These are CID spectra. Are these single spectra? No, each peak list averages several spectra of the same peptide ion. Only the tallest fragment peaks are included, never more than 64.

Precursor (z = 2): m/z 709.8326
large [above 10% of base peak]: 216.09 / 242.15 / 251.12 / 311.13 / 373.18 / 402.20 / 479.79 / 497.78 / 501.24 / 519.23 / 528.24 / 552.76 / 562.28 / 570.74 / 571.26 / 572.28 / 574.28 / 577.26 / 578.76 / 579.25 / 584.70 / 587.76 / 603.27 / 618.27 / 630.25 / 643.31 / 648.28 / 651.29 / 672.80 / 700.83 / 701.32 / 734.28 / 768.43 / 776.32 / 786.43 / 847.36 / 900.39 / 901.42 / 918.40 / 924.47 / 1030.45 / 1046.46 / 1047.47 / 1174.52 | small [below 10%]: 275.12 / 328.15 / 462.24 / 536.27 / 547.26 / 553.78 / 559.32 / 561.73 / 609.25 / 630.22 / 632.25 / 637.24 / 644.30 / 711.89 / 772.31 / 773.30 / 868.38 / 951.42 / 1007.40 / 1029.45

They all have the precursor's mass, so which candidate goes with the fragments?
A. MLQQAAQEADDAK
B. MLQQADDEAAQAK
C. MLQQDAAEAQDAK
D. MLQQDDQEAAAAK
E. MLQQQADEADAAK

Candidate A, MLQQAAQEADDAK. b and y ion matches: 14 for A, 9 for B, 8 for C, 8 for D and 7 for E.

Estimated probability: 0.99
Matched peaks: 519.23 -> y5 | 648.28 -> y6 | 776.32 -> y7 | 847.36 -> y8 | 918.40 -> y9 | 1046.46 -> y10 | 1174.52 -> y11 | 587.76 -> y11++ | 644.30 -> y12++ | 373.18 -> b3 | 501.24 -> b4 | 572.28 -> b5 | 643.31 -> b6 | 900.39 -> b8 | 630.25 -> y6-H2O | 1029.45 -> y10-NH3 | 578.76 -> y11-H2O++ | 579.25 -> y11-NH3++ | 700.83 -> prec-H2O++ | 701.32 -> prec-NH3++ | 242.15 -> int. LQ | 328.15 -> int. QQA | 1047.47 -> y10 M+1